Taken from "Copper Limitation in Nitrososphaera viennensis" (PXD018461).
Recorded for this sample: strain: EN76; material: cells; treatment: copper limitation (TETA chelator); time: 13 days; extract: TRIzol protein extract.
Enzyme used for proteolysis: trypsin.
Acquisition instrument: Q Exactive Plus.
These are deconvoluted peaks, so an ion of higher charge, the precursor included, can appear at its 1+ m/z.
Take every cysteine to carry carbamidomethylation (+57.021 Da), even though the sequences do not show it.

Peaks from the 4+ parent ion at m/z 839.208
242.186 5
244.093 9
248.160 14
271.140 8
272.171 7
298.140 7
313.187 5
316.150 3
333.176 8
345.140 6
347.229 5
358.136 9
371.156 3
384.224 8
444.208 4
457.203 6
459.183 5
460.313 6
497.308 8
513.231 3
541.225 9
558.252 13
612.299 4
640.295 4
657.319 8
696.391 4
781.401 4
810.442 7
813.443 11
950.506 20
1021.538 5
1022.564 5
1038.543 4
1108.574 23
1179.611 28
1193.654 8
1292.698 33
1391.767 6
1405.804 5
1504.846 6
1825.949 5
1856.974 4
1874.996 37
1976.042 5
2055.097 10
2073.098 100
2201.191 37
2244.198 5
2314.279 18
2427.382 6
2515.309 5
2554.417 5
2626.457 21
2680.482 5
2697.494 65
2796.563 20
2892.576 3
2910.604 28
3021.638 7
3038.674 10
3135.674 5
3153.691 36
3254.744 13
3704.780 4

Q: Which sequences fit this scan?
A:
* VTDQNVAAQILKPTPTGDLVIASAHSHELVTK: 99%

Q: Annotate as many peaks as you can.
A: [(248.160, "y2"), (347.229, "y3"), (460.313, "y4"), (813.443, "y7"), (950.506, "y8"), (1021.538, "y9"), (1108.574, "y10"), (1179.611, "y11"), (1292.698, "y12"), (1391.767, "y13"), (696.391, "y13++"), (1504.846, "y14"), (810.442, "y15++"), (1874.996, "y18"), (1976.042, "y19"), (2073.098, "y20"), (2201.191, "y21"), (2314.279, "y22"), (2427.382, "y23"), (2626.457, "y25"), (2697.494, "y26"), (2796.563, "y27"), (2910.604, "y28"), (3038.674, "y29"), (3153.691, "y30"), (3254.744, "y31"), (316.150, "b3"), (444.208, "b4"), (558.252, "b5"), (657.319, "b6"), (1856.974, "y18-H2O"), (2055.097, "y20-H2O"), (2680.482, "y26-NH3"), (2892.576, "y28-H2O"), (3021.638, "y29-NH3"), (3135.674, "y30-H2O"), (298.140, "b3-H2O"), (541.225, "b5-NH3"), (640.295, "b6-NH3"), (1022.564, "b20-H2O++"), (1193.654, "b24-H2O++"), (242.186, "internal-LK"), (244.093, "internal-DQ"), (271.140, "internal-AAQ"), (313.187, "internal-AQI"), (345.140, "internal-TDQ"), (358.136, "internal-DQN"), (371.156, "internal-PTGD"), (384.224, "internal-AAQI"), (457.203, "internal-DQNV"), (459.183, "internal-TDQN")]

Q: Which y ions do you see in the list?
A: y2, y3, y4, y7, y8, y9, y10, y11, y12, y13, y14, y15, y18, y19, y20, y21, y22, y23, y25, y26, y27, y28, y29, y30 and y31.

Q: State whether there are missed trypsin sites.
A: No, none.